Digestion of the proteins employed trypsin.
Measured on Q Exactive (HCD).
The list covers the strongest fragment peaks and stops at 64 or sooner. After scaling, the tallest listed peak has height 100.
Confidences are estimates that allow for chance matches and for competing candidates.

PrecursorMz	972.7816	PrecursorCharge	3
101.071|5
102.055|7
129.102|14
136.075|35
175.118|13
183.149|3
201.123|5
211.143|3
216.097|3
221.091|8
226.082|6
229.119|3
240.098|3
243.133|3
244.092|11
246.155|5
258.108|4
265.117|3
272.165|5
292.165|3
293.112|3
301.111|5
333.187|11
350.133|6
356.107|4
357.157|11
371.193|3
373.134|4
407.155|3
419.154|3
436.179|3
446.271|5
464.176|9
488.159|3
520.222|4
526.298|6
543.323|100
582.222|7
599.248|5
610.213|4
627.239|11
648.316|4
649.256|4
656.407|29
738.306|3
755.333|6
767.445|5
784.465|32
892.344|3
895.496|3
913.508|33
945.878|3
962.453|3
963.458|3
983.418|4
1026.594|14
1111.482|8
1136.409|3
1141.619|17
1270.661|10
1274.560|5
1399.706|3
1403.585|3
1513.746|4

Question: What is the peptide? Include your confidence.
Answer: YGENYKPMQYENEEDLEQLPLSAR (prob. 0.99)

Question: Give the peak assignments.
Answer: 101.07 (immonium Q); 102.06 (immonium E); 136.08 (immonium Y); 175.12 (y1); 183.15 (int(LP-CO)); 201.12 (int(LS)); 211.14 (int(LP)); 216.10 (int(EN-CO)); 221.09 (b2); 226.08 (int(EN-H2O)); 229.12 (int(DL)); 240.10 (int(EQ-H2O)); 243.13 (int(LE)); 244.09 (int(EN)); 246.16 (y2); 258.11 (int(EQ)); 265.12 (int(YE-CO)); 272.17 (y5++); 292.17 (int(YK)); 293.11 (int(YE)); 301.11 (int(GEN)); 333.19 (y3); 350.13 (b3); 357.16 (int(PMQ)); 371.19 (int(LEQ)); 373.13 (int(ENE)); 407.16 (int(ENY)); 436.18 (a4); 446.27 (y4); 464.18 (b4); 488.16 (int(NEED)); 520.22 (int(PMQY)); 526.30 (y5-NH3); 543.32 (y5); 599.25 (a5); 610.21 (b5-NH3); 627.24 (b5); 656.41 (y6); 738.31 (b6-NH3); 755.33 (b6); 767.45 (y7-NH3); 784.47 (y7); 895.50 (y8-H2O); 913.51 (y8); 945.88 (b15++); 983.42 (b8); 1026.59 (y9); 1111.48 (b9); 1141.62 (y10); 1270.66 (y11); 1399.71 (y12); 1403.59 (b11); 1513.75 (y13)